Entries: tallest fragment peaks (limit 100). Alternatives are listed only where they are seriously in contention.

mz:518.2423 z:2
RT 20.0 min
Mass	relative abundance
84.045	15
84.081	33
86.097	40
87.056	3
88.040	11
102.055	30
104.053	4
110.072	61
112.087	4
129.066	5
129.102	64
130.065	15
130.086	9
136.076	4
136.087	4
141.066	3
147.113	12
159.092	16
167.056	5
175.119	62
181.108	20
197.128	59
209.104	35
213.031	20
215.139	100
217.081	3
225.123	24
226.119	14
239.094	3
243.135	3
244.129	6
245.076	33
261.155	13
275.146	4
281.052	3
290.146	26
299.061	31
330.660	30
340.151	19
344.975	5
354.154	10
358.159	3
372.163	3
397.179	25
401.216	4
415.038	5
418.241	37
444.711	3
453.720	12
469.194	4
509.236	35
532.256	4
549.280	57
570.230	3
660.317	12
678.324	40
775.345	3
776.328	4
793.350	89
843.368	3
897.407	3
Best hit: ELDEMKDR, probability 99%
PTMs: none
Formula: C41H70N12O17S
Calculated mass: 1034.4703 Da
Matched intensity: 64%
Cleavages seen: 7 of 7
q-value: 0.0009
Precursor neutral mass: 1034.470 Da
Ions assigned:
84.05 → immonium E-H2O
84.08 → immonium K-NH3
86.10 → immonium L/I
88.04 → immonium D
102.06 → a1
104.05 → immonium M
112.09 → immonium R-NH3
175.12 → y1
215.14 → a2
217.08 → int(DE-CO)
225.12 → b2-H2O
243.14 → b2
244.13 → int(KD)
245.08 → int(DE)
275.15 → y4 2+
290.15 → y2
330.66 → y5-H2O 2+
340.15 → b3-H2O
358.16 → b3
397.18 → y6 2+
401.22 → y3-NH3
418.24 → y3
444.71 → y7-H2O 2+
453.72 → y7 2+
469.19 → b4-H2O
509.24 → precursor-H2O 2+
532.26 → y4-NH3
549.28 → y4
660.32 → y5-H2O
678.32 → y5
775.35 → y6-H2O
776.33 → y6-NH3
793.35 → y6

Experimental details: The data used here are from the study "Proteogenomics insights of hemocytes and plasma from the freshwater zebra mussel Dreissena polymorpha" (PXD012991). The sample was sourced from Dreissena polymorpha. The digesting enzyme was trypsin. Spectra from Q Exactive.